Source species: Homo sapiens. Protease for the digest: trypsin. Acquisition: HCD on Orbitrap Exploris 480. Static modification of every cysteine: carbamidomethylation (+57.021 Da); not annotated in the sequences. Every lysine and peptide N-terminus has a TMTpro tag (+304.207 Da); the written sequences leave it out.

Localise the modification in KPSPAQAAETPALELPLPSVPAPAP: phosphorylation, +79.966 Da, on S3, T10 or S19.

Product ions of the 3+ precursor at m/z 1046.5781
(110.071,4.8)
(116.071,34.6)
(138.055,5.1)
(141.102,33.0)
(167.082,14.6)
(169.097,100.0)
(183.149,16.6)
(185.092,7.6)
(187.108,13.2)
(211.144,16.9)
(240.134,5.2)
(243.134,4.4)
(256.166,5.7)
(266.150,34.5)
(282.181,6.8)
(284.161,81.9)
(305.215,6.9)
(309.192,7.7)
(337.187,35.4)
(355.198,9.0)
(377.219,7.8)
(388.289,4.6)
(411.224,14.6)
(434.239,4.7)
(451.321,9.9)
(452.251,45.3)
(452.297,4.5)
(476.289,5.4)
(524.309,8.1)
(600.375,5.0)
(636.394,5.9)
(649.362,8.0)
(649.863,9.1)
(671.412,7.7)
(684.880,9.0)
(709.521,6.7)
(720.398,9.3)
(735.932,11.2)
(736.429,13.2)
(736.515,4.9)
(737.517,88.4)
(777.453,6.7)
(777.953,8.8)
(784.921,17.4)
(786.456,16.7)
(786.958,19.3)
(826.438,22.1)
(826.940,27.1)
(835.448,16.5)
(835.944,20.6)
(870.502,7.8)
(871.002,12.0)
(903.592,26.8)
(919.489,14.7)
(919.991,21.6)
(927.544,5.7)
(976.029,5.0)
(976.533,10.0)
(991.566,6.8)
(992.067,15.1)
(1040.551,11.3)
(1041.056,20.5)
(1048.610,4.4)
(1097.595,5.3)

Putting the modification on S3 matches b7^2 at 684.880, b8^2 at 720.398 and b9^2 at 784.921; putting it on T10 does not. Checked against b9^2 at 784.921, b10^2 at 835.448 and b12^2 at 919.489: S3 fits, no fit for S19. With the modification at S3, the peptide reads KPS[Phospho]PAQAAETPALELPLPSVPAPAP.

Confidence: confident
Peak identities:
* 116.071 = y1
* 167.082 = int PS-H2O
* 169.097 = y2-H2O
* 183.149 = int LP-CO
* 185.092 = int PS
* 187.108 = y2
* 211.144 = int LP
* 240.134 = int APA
* 243.134 = int LE
* 266.150 = y3-H2O
* 282.181 = int PAL
* 284.161 = y3
* 305.215 = tag ion
* 337.187 = y4-H2O
* 355.198 = y4
* 411.224 = int PALE
* 452.251 = y5
* 452.297 = b3-H3PO4^2
* 524.309 = int PALEL
* 600.375 = b6-H3PO4^2
* 649.362 = b6^2
* 649.863 = b6^2 iso1
* 671.412 = b8-H3PO4^2
* 684.880 = b7^2
* 709.521 = a1
* 720.398 = b8^2
* 735.932 = b9-H3PO4^2
* 736.429 = b9-H3PO4^2 iso1
* 737.517 = b1
* 784.921 = b9^2
* 786.456 = b10-H3PO4^2
* 786.958 = b10-H3PO4^2 iso1
* 826.438 = b10-H2O^2
* 826.940 = b10-H2O^2 iso1
* 835.448 = b10^2
* 835.944 = b10^2 iso1
* 870.502 = b12-H3PO4^2
* 871.002 = b12-H3PO4^2 iso1
* 903.592 = b3-H3PO4
* 919.489 = b12^2
* 919.991 = b12^2 iso1
* 976.029 = b13^2
* 976.533 = b13^2 iso1
* 991.566 = b14-H3PO4^2
* 992.067 = b14-H3PO4^2 iso1
* 1040.551 = b14^2
* 1041.056 = b14^2 iso1